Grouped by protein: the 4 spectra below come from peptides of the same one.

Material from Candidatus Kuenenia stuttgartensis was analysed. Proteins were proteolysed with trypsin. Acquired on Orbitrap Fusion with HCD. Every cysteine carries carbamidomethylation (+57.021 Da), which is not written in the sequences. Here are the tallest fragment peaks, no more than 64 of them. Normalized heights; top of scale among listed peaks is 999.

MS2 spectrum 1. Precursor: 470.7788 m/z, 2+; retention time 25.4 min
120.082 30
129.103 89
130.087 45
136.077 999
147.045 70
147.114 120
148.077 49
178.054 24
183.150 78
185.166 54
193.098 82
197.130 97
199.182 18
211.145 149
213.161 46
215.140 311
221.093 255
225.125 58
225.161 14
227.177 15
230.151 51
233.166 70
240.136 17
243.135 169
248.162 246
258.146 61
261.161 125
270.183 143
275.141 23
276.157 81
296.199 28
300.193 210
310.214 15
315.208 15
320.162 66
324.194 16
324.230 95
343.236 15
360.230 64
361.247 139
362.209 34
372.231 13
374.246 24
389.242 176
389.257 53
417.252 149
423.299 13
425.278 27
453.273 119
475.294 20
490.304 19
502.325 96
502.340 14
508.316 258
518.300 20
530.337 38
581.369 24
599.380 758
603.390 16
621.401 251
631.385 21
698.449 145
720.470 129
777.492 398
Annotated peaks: Imm-Y = 136.077 | y7 = 777.492 | internal IT = 215.140 | y4 = 508.316 | b2 = 221.093 | y5 = 621.401 | y2 = 248.162 | internal GVIF = 417.252 | internal GVI = 270.183 | y3 = 361.247 | y6 = 720.470 | internal IF = 261.161 | y1 = 147.114 | internal IT-H2O = 197.130 | y1-H2O = 129.103 | a2 = 193.098 | internal IF-CO = 233.166 | b3 = 320.162 | internal VIF = 360.230 | internal VI-CO = 185.166 | y2-H2O = 230.151 | internal VI = 213.161 | y1-NH3 = 130.087 | internal FIT = 362.209 | Imm-F = 120.082 | internal IFI = 374.246 | internal IFIT = 475.294 | y4-H2O = 490.304 | y5-H2O = 603.390 | y3-H2O = 343.236
Assignment: YGVIFITK (very high, 99%)

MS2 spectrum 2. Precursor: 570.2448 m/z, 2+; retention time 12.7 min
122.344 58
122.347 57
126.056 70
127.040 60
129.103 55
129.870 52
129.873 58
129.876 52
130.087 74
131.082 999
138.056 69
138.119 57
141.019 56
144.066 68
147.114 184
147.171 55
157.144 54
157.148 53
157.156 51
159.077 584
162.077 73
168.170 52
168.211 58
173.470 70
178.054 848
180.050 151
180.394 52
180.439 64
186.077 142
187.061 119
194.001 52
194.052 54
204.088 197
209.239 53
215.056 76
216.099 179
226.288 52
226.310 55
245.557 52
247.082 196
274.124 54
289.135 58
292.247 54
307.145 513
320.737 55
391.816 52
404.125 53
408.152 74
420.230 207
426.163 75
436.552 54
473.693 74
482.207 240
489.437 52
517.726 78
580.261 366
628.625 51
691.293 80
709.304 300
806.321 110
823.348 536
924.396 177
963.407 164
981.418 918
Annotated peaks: a2 = 131.082 | y8 = 981.418 | b2 = 159.077 | y6 = 823.348 | y2 = 307.145 | y4 = 580.261 | y5 = 709.304 | y8-H2O++ = 482.207 | y3 = 420.230 | y1 = 147.114 | b3 = 216.099 | y7 = 924.396 | y8-H2O = 963.407 | y6-NH3 = 806.321 | y5-H2O = 691.293 | y9-H2O++ = 517.726 | y1-NH3 = 130.087 | y2-H2O = 289.135 | y1-H2O = 129.103 | internal CL = 274.124 | internal NEC = 404.125
Assignment: SAGTNECLCK (very high, 99%)

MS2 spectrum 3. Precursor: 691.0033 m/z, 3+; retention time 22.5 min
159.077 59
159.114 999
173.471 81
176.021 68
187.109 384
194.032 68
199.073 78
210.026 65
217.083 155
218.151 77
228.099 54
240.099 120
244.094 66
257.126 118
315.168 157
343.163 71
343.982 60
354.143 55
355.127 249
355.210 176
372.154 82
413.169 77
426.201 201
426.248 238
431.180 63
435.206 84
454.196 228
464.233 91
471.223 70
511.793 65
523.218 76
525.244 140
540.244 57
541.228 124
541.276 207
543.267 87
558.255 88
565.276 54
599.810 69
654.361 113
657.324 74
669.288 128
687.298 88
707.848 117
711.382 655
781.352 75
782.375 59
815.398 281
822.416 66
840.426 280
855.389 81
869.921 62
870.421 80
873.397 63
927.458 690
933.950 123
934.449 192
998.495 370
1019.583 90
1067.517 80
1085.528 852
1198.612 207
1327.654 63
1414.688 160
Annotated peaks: a2 = 159.114 | y11 = 1085.528 | y9 = 927.458 | y7 = 711.382 | b2 = 187.109 | y10 = 998.495 | y8 = 840.426 | y4 = 426.248 | y5 = 541.276 | y12 = 1198.612 | b4-NH3 = 426.201 | y18-NH3++ = 934.449 | y3 = 355.210 | y14 = 1414.688 | b3 = 315.168 | internal SE = 217.083 | b5-NH3 = 541.228 | y18-H2O++ = 933.950 | internal QQ = 257.126 | y14++ = 707.848 | y6 = 654.361 | y9++ = 464.233 | b5 = 558.255 | y11++ = 543.267 | internal QQD = 372.154 | b8-H2O = 855.389 | y17-NH3++ = 870.421 | y11-H2O = 1067.517 | internal SE-H2O = 199.073 | y2 = 218.151 | b6 = 657.324 | internal QDV = 343.163 | internal VQQD = 471.223 | y12++ = 599.810 | internal QD = 244.094 | y8-H2O = 822.416 | b8 = 873.397 | internal DVSE = 431.180 | y13 = 1327.654 | y17-H2O++ = 869.921 | internal SA = 159.077 | b5-H2O = 540.244
Assignment: SVQQDVSEISASEGLDAHAK (very high, 99%)

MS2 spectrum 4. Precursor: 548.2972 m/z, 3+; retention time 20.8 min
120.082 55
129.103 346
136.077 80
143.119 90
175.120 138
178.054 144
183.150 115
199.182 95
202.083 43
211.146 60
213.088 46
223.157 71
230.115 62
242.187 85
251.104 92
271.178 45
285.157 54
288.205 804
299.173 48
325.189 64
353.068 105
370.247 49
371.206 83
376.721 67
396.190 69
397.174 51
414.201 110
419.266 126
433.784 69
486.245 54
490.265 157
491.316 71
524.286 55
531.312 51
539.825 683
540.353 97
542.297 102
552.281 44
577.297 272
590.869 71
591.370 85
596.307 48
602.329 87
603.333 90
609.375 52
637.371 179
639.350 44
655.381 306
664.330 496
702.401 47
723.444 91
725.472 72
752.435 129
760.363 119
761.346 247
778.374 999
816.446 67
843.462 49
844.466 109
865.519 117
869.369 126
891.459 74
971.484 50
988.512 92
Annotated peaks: y7 = 778.374 | y2 = 288.205 | y6 = 664.330 | b6 = 655.381 | y5 = 577.297 | y7-NH3 = 761.346 | b6-H2O = 637.371 | y4 = 490.265 | y1 = 175.120 | b7 = 752.435 | y7-H2O = 760.363 | b8 = 865.519 | internal PL-CO = 183.150 | internal QGLD = 414.201 | parent-H2O+++ = 542.297 | b5 = 540.353 | y9 = 988.512 | b2 = 242.187 | y8 = 891.459 | b7++ = 376.721 | internal PLN = 325.189 | internal PL = 211.146 | y9-NH3++ = 486.245 | y9-NH3 = 971.484 | b3 = 370.247 | internal QGL = 299.173 | internal DP = 213.088 | y2-NH3 = 271.178 | internal NS = 202.083
Assignment: IKQGLDPLNSSSDIR (very high, 99%)

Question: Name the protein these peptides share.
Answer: Histidinol dehydrogenase (hisD, A0A6G7GP84, Kuenenia stuttgartiensis).

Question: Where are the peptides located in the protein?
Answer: IKQGLDPLNSSSDIR (19-33), SAGTNECLCK (297-306), YGVIFITK (307-314), SVQQDVSEISASEGLDAHAK (405-424).

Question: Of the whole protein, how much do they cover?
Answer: 53 of its 440 residues (12%).